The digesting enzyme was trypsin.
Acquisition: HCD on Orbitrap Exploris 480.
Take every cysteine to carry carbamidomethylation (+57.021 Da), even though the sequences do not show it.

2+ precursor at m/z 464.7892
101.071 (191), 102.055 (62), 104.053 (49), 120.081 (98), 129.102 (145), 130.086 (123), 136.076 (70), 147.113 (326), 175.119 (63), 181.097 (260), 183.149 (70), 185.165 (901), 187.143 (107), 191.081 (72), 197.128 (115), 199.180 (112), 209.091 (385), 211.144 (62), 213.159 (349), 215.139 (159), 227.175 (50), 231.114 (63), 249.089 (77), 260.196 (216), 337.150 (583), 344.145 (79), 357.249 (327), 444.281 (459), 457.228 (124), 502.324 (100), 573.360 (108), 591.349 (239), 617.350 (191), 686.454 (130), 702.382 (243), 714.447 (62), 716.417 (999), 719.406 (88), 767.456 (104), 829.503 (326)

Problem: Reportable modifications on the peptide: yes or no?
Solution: No modification to report.

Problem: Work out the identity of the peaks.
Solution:
- 147.113: y1+
- 260.196: y2+
- 502.324: y4+
- 617.350: y5+
- 716.417: y6+
- 829.503: y7+
- 213.159: b2+
- 129.102: y1-H2O+
- 130.086: y1-NH3+
- 185.165: a2+
- 199.180: int LL-CO
- 227.175: int LL
- 344.145: int VDE
- 457.228: int LVDE
- 102.055: E immonium

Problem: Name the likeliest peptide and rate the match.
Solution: VLVDELLK, probability 99%

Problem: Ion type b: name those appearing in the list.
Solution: b2.

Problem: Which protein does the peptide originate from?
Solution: Peptidase T (pepT, Q1M617, Rhizobium johnstonii), residues 38 to 45 (not unique: other genes encoding it, 5).

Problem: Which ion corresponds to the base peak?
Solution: m/z 716.417 is assigned as y6+, that is, the last 6 residues (VDELLK), charge 1+.

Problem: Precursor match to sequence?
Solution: With a calculated m/z of 464.7893, the error comes to -0.3 ppm.